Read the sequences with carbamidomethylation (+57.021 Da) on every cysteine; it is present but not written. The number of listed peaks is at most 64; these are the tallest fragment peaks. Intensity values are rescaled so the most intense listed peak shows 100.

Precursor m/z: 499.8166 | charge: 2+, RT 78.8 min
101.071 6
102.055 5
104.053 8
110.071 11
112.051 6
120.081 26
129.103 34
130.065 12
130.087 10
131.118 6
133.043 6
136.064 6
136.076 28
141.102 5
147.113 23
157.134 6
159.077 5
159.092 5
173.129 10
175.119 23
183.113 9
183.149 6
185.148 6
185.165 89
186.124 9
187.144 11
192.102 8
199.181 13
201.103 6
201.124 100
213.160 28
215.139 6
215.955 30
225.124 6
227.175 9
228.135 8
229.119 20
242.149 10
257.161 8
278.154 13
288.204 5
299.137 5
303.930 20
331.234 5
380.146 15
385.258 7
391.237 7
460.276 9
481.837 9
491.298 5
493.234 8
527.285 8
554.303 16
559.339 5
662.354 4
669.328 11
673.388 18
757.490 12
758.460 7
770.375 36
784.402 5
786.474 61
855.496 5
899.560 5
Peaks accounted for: 147.113 y1; 331.234 y3; 460.276 y4; 673.388 y6; 786.474 y7; 899.560 y8; 213.160 b2; 129.103 y1-H2O; 130.087 y1-NH3; 185.165 a2; 491.298 prec-NH3(2+); 102.055 E immonium
Candidate: VILNVEALK - 0.99
PTMs: none | Formula: C46H83N11O13 | Theoretical neutral mass: 997.6172 Da | Precursor error: +1.5 ppm | Matched intensity: 32% | Bond coverage: 6 of 8 | Protein: DENN domain-containing protein 10 (Dennd10, Q9D8N2) | Protein positions: 325-333 | Order not fixed by the main ion series: N4-V5, A7-L8

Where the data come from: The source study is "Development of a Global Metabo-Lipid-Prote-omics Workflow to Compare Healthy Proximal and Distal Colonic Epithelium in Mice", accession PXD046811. The sample under study is from Mus musculus. Sample details: genotype: wild type; health: healthy. The protease here was trypsin. Acquisition details: instrument Q Exactive HF-X, fragmentation HCD.